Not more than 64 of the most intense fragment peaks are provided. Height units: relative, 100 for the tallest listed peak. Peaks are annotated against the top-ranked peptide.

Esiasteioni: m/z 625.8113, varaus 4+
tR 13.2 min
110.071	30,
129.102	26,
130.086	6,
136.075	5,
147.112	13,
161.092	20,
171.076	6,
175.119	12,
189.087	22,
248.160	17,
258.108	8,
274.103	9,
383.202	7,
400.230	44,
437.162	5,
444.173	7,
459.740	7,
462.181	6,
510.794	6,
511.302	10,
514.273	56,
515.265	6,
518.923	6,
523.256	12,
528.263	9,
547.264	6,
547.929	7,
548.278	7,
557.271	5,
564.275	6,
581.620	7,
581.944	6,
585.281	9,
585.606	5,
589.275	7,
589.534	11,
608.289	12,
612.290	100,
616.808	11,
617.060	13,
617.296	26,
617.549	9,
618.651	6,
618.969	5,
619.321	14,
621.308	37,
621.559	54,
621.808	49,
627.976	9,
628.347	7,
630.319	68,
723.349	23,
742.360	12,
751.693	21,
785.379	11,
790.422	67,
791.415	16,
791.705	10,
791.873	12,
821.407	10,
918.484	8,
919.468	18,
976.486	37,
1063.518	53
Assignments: 147.112: y1; 248.160: y2; 548.278: y4; 619.321: y5; 918.484: y8; 459.740: y8++; 630.319: y16+++; 612.290: b5; 723.349: b12++; 791.873: b13++; 547.264: b14+++; 585.281: b15+++; 627.976: b16+++; 751.693: b19+++; 785.379: b20+++; 129.102: y1-H2O; 130.086: y1-NH3; 621.308: precursor-H2O++++; 621.559: precursor-NH3++++; 110.071: immonium H; 136.075: immonium Y; 621.808: precursor-NH3++++ M+1
Proposed peptides:
#1 WGRPDLRENYTGHGNKAYHTK: 90%
Error: +0.2 ppm
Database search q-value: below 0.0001
Source protein: Vitamin B12-dependent ribonucleotide reductase (Amuc_1970, B2UNR7)
Taxon: Akkermansia muciniphila
Precursor neutral mass: 2499.216 Da
Stretches of unproven order: W1-D5, L6-G12, Y18-H19
Another precursor seems to contribute: TSSGEYINPQR, 2+, precursor 626.30. Ions: 175.119: y1; 189.087: b2; 400.230: y3; 462.181: b5; 514.273: y4; 790.422: y6; 919.468: y7; 976.486: y8; 1063.518: y9

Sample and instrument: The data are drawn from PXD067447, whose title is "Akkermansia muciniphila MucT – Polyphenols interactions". Taxonomy: Akkermansia muciniphila ATCC BAA-835. Experimental condition: strain: MucT (ATCC BAA-835); material: cells; medium: basal medium; treatment: vehicle control; time: 21 h. The peptides result from digestion with trypsin. Which instrument and fragmentation? Orbitrap Exploris 480 and HCD.